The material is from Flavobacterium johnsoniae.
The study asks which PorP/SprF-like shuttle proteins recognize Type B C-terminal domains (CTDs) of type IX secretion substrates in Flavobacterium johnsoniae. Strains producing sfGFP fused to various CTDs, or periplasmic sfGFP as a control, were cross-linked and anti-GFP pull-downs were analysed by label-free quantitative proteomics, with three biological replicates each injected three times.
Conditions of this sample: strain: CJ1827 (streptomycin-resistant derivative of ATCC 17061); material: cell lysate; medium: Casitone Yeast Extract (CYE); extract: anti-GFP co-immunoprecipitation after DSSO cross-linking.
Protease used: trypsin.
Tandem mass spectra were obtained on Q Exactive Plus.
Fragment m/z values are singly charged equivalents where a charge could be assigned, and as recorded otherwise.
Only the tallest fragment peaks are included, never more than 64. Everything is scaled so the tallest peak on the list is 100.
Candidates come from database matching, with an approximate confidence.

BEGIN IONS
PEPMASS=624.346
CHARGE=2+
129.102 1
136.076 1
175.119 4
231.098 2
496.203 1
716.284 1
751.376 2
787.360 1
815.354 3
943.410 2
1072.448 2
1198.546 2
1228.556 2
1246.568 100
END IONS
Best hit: TEVVNLGTTSVK - very low
Peak annotations:
129.102: y1-H2O
231.098: b2